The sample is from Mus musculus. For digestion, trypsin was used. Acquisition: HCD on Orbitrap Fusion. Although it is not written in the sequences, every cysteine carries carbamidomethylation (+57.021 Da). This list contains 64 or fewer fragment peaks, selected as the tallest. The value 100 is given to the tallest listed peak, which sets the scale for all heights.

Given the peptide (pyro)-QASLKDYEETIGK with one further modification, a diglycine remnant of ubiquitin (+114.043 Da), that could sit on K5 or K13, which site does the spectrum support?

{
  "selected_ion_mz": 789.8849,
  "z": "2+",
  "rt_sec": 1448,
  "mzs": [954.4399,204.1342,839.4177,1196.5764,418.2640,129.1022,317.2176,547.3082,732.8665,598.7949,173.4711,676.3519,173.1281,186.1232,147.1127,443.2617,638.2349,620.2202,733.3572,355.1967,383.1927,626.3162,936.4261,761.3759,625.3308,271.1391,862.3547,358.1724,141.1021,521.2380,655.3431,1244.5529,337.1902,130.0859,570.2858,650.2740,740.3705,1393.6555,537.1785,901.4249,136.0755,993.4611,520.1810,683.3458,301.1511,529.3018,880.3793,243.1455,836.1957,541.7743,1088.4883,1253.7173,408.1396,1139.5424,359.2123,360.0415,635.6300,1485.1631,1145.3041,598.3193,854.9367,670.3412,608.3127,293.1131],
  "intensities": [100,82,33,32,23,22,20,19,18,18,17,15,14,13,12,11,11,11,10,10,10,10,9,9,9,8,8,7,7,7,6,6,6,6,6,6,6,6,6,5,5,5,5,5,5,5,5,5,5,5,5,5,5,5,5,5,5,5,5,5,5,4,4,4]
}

The assignment to K5 agrees with y2 at 204.1342, y7 at 839.4177 and y8 at 954.4399, while the assignment to K13 does not. The peptide is (pyro)-QASLK(gg)DYEETIGK; the site is K5.

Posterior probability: 0.99
Assignments: 129.10 [y1-18] | 130.09 [y1-17] | 136.08 [imm(Y)] | 147.11 [y1] | 186.12 [y2-18] | 204.13 [y2] | 293.11 [internal-YE] | 317.22 [y3] | 355.20 [a4] | 358.17 [internal-K(gg)D] | 383.19 [b4] | 408.14 [internal-DYE] | 418.26 [y4] | 443.26 [internal-SLK(gg)] | 521.24 [internal-K(gg)DY] | 529.30 [y5-18] | 537.18 [internal-DYEE] | 547.31 [y5] | 598.79 [y9^2+] | 625.33 [b5] | 650.27 [internal-K(gg)DYE] | 655.34 [y10^2+] | 676.35 [y6] | 839.42 [y7] | 936.43 [y8-18] | 954.44 [y8] | 1196.58 [y9] | 1244.55 [b10-18]